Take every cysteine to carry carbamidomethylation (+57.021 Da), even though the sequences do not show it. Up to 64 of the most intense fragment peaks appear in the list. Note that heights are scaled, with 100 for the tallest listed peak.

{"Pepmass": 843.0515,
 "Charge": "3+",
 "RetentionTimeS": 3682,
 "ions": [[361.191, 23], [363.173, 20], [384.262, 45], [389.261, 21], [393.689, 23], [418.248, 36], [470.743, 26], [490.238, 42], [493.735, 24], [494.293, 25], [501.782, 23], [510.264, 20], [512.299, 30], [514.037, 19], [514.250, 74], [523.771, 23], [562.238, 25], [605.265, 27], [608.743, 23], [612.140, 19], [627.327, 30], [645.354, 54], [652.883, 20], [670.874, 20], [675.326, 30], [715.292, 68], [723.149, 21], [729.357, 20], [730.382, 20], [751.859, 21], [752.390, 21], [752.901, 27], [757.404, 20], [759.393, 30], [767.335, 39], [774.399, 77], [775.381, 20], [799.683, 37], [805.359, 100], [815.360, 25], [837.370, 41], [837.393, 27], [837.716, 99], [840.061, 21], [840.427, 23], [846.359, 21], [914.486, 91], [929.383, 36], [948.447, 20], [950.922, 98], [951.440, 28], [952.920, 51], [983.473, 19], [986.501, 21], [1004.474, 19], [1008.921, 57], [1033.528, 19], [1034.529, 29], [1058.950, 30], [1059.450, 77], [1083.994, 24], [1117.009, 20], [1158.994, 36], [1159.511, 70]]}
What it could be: {"IPSITDPNFINNCLDAHN[Deamidated]EWR": "75%"}
Neutral mass: 2526.133 Da
Fragment matches: y2 361.191, y3 490.238, y4 605.265, y11²⁺ 715.292, y15²⁺ 950.922, y17²⁺ 1058.950, y19²⁺ 1158.994, y20³⁺ 805.359, b5 512.299, b6 627.327, b19²⁺ 1083.994, b5-H2O 494.293, precursor-NH3³⁺ 837.393

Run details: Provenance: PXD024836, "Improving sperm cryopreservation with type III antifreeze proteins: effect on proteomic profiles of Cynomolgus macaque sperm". The sample: organism: Macaca fascicularis; material: sperm. Digest: trypsin. Measurements were performed with timsTOF Pro as the instrument.